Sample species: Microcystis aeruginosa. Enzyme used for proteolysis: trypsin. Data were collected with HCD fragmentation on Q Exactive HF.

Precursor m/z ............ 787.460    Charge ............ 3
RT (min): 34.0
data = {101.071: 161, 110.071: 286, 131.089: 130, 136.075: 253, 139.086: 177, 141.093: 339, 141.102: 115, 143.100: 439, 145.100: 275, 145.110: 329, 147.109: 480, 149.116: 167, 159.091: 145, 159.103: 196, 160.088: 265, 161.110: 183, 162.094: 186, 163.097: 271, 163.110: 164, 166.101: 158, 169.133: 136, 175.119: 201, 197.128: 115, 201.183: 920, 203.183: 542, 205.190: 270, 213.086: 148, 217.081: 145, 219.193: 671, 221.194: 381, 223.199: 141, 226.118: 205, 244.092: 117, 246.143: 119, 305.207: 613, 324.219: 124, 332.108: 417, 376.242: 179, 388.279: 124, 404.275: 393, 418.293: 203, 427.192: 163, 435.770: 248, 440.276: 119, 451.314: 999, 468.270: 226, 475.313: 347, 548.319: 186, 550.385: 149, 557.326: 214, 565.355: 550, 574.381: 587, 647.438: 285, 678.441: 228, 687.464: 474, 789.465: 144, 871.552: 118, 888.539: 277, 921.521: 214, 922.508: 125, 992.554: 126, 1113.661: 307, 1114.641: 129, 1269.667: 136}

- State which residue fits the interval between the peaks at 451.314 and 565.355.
  The gap comes to 114.041. The residue that fits is asparagine (N), residue mass 114.043.

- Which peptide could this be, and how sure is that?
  {"(itraq8)-VAVIGSGPAGLAAADQLNK(itraq8)": "99%"}

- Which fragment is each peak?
  451.314 is y1; 565.355 is y2; 678.441 is y3; 921.521 is y5; 992.554 is y6; 404.275 is b1; 475.313 is b2; 574.381 is b3; 687.464 is b4; 888.539 is b7; 789.465 is y4-NH3; 226.118 is internal GPA; 101.071 is imm(Q); 305.207 is tag ion

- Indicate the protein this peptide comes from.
  NADH-dependent glutamate synthase small subunit (gltD, B0JUC4), residues 155 to 173.